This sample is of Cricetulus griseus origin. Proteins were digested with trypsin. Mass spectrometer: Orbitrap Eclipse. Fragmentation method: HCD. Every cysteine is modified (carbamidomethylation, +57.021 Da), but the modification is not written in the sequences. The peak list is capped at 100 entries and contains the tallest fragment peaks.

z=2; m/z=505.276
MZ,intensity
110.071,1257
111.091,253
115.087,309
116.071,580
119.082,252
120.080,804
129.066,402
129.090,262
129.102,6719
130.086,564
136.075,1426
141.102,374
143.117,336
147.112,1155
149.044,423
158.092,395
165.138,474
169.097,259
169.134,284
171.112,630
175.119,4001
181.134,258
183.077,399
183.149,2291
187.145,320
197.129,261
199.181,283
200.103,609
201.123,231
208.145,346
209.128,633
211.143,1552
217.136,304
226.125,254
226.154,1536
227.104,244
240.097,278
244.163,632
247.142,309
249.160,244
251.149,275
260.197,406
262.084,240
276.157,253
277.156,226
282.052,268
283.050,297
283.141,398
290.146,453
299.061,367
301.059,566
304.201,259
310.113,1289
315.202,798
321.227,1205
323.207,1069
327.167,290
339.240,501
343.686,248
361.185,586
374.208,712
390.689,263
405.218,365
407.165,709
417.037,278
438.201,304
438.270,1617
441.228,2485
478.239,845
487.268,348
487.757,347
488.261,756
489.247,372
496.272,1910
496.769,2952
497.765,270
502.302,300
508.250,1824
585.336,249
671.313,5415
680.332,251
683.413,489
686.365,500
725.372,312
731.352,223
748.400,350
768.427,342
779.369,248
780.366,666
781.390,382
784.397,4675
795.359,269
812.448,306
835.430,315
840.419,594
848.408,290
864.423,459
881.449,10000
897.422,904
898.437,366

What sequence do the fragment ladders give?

With m/z 505.276 and charge 2+, the precursor has a neutral mass of 1008.537 Da.

Reading the y ions from the C-terminus, with water plus a proton (19.018) as the start:
y1 175.119: +156.101 = R
y2 290.146: +115.027 = D
y3 361.185: +71.039 = A
y4 508.250: +147.065 = F
y5 671.313: +163.063 = Y
y6 784.397: +113.084 = L/I
y7 881.449: +97.052 = P
Going from the last y ion to the whole peptide (MH+): 128.10 = K

Stepping through the b ions from the N-terminus, beginning from a proton (1.007):
b2 226.154: +225.147 = perhaps K + P (order unknown)
b3 339.240: +113.086 = L/I
b4 502.302: +163.062 = Y
b ion 835.430: +333.128 = perhaps F + W, or M(+15.99) + W (order unknown)
Subtract the last b ion from the whole peptide (MH+, less water): 156.10 = R

The matching sequence is KPLYFADR, which has a calculated mass of 1008.539 Da. The steps do not tell L from I, so the letters chosen there are not shown by the ladders.

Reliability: secure
Fragment annotation:
- imm. F, 120.080
- imm. Y, 136.075
- y1-NH3, 158.092
- y1, 175.119
- int. PL-CO, 183.149
- b2-H2O, 208.145
- b2-NH3, 209.128
- int. PL, 211.143
- b2, 226.154
- int. LY-CO, 249.160
- int. LY, 277.156
- y2, 290.146
- b3-H2O, 321.227
- b3, 339.240
- y3, 361.185
- int. PLY, 374.208
- y7++, 441.228
- prec-H2O++, 496.272
- b4, 502.302
- y4, 508.250
- y5, 671.313
- y6, 784.397
- b7, 835.430
- y7-NH3, 864.423
- y7, 881.449